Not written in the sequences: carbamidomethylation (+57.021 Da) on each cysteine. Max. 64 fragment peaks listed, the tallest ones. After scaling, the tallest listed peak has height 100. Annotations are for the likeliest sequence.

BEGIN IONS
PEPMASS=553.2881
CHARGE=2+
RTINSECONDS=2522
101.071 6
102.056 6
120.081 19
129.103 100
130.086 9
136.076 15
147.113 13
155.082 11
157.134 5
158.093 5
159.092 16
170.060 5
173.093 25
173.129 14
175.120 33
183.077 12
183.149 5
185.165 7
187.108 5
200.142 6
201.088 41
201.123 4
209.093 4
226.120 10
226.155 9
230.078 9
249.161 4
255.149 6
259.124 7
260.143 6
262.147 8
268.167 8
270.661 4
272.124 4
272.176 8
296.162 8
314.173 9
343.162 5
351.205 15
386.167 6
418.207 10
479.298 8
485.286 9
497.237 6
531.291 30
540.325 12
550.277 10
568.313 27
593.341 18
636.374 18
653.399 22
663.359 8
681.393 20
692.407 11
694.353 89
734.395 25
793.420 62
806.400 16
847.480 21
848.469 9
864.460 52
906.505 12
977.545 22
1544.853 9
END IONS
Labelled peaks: y1 175.12, y3 418.21, y7 806.40, y1-NH3 158.09, a2 272.18, imm(E) 102.06, imm(W) 159.09
Peptide: WLSSITENR
P(correct): 90%
Modified residues: none
Chemical formula: C48H76N14O16
Mass error: +4.8 ppm
Explained intensity: 9%
Observed mass: 1104.562 Da
Probably mixed in: EAIVYLQDR, 2+, precursor 553.80. Ions: b2 201.09, b3 314.17, y4 531.29, y5 694.35, y6 793.42, y7 906.51, y8 977.55

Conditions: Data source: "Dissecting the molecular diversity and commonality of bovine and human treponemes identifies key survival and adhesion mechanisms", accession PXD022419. Sample details: material: cell pellet. Cleavage enzyme: trypsin. The peptides were measured on Q Exactive.